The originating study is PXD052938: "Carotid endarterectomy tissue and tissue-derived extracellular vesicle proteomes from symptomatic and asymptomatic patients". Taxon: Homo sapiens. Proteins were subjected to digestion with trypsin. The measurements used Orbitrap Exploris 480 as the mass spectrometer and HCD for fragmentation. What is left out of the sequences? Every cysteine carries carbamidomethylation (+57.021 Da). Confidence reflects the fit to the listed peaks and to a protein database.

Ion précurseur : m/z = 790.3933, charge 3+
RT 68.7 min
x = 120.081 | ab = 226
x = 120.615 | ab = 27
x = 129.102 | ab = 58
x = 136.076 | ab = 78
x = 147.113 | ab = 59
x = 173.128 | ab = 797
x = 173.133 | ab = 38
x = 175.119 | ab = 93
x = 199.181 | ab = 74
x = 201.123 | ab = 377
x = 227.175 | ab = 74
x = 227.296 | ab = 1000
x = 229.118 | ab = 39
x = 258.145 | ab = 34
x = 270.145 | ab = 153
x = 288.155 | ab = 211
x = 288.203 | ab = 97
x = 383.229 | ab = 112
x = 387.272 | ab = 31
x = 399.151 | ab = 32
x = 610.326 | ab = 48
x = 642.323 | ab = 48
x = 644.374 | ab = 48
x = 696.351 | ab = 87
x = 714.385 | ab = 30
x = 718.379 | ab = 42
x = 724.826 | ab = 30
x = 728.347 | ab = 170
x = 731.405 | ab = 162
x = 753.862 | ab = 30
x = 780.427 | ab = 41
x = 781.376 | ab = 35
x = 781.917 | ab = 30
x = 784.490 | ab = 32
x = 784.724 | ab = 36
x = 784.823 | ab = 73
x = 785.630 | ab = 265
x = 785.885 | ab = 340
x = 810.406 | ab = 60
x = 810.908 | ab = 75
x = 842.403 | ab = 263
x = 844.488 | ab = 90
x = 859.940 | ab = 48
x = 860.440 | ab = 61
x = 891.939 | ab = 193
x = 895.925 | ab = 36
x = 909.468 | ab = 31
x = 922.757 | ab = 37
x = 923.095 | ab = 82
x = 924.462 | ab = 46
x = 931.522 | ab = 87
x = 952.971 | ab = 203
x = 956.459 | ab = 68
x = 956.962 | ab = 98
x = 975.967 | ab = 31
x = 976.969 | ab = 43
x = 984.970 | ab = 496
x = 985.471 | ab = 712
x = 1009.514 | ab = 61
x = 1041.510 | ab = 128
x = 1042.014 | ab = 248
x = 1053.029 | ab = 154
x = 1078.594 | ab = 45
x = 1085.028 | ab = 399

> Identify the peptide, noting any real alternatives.
SLSLGEVLDGDRM(ox)AESLYEIR, firm

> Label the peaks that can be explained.
Y immonium 136.076, a2 173.128, y1 175.119, b2 201.123, int. EV 229.118, int. SLG 258.145, b3-18 270.145, b3 288.155, y2 288.203, b4-18 383.229, y10-64(2+) 610.326, y10(2+) 642.323, y12-64(2+) 696.351, y12(2+) 728.347, y6 780.427, precursor-17(3+) 784.724, y14-64(2+) 810.406, y14-64(2+) M+1 810.908, y14(2+) 842.403, y15-64(2+) 859.940, y15-64(2+) M+1 860.440, y15(2+) 891.939, y7 909.468, y16-64(2+) 924.462, y17-64(2+) 952.971, y16(2+) 956.459, y16(2+) M+1 956.962, y17-18(2+) 975.967, b18(2+) 976.969, y17(2+) 984.970, y17(2+) M+1 985.471, y18-64(2+) 1009.514, y18(2+) 1041.510, y18(2+) M+1 1042.014, y19-64(2+) 1053.029, y19(2+) 1085.028

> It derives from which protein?
Transmembrane 9 superfamily member 1 (TM9SF1, O15321), residues 76 to 96.